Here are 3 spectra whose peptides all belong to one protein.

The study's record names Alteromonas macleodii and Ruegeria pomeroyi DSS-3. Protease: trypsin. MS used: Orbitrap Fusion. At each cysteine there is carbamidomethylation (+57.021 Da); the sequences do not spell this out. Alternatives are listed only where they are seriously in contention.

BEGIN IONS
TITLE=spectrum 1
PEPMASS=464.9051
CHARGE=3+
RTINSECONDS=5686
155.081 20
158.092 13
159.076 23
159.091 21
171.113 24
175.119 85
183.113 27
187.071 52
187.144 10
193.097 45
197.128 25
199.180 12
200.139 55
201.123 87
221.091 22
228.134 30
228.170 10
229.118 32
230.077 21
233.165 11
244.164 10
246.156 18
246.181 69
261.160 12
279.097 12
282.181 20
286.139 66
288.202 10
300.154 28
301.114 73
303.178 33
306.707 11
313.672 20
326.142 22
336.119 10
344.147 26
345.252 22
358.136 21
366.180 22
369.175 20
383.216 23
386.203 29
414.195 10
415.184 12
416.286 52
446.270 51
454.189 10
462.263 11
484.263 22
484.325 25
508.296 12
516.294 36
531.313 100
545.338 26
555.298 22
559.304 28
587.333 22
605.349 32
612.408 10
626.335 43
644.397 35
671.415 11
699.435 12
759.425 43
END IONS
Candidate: ADNIGYDLDAVVK
Posterior probability: 0.99
Assignments: 159.08 a2, 187.07 b2, 228.17 y2-H2O, 246.18 y2, 286.14 int. DAV, 300.15 int. LDA, 301.11 b3, 336.12 int. GYD, 344.15 int. DLD, 345.25 y3, 386.20 a4, 414.20 b4, 415.18 int. DLDA, 416.29 y4, 454.19 b5-NH3, 531.31 y5, 644.40 y6, 759.43 y7

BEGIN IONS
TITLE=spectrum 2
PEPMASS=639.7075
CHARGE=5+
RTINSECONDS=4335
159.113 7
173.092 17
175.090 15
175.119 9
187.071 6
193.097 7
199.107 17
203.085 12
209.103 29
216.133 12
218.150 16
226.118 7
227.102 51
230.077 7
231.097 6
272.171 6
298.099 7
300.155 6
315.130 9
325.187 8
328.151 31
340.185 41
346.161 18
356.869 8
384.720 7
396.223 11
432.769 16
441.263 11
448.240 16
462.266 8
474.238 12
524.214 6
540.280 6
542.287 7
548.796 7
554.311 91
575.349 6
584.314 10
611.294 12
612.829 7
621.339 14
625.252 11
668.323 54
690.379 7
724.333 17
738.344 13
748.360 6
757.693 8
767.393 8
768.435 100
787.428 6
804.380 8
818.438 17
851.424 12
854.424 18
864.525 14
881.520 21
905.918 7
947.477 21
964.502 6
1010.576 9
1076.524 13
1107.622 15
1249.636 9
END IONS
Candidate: HAHPVKPESIAGCTYCHPQVASVGYTEAK
Posterior probability: 0.99
Assignments: 209.10 b2, 218.15 y2, 325.19 int. PQV, 328.15 b3-H2O, 346.16 b3, 396.22 int. PQVA, 448.24 y4, 540.28 b10-NH3(2+), 542.29 b5, 548.80 b10(2+), 584.31 b11(2+), 612.83 b12(2+), 668.32 y6, 724.33 b19(3+), 767.39 y7, 854.42 y8, 905.92 y16(2+), 1249.64 y12

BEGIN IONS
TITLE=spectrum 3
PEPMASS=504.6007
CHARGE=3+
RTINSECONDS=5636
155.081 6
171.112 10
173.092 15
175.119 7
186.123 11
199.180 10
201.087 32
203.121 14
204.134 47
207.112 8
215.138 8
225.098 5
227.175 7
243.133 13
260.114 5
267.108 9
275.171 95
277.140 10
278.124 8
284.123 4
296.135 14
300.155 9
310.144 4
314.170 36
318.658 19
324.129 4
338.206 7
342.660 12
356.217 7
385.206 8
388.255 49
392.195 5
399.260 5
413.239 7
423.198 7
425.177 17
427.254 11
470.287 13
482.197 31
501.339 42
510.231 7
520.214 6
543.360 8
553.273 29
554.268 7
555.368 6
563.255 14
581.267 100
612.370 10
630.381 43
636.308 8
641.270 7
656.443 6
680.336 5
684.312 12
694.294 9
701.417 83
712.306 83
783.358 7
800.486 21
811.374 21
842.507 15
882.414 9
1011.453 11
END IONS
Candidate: ASHEGVMVAELIAGK
Posterior probability: 0.99
Assignments: 171.11 int. VA, 173.09 int. AE-CO, 186.12 y2-H2O, 199.18 int. LI-CO, 201.09 int. AE, 204.13 y2, 215.14 int. EL-CO, 225.10 int. SH, 227.18 int. LI, 243.13 int. EL, 267.11 int. HE, 275.17 y3, 278.12 b3-H2O, 296.14 b3, 300.16 int. VAE, 314.17 int. AEL, 324.13 int. HEG, 338.21 int. ELI-H2O, 356.22 int. ELI, 388.26 y4, 413.24 int. VAEL, 423.20 int. HEGV, 425.18 b4, 427.25 int. AELI, 482.20 b5, 501.34 y5, 553.27 a6, 563.26 b6-H2O, 581.27 b6, 612.37 y6-H2O, 630.38 y6, 684.31 a7, 694.29 b7-H2O, 701.42 y7, 712.31 b7, 800.49 y8, 811.37 b8, 882.41 b9, 1011.45 b10

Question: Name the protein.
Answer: Dihydrolipoyl dehydrogenase (SPO2222, Q5LRA7, Ruegeria pomeroyi).

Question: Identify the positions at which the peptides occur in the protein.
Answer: ADNIGYDLDAVVK (74-86), ASHEGVMVAELIAGK (321-335), HAHPVKPESIAGCTYCHPQVASVGYTEAK (336-364).

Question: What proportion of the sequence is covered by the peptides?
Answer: The protein has 464 residues and they cover 57 of them (12%).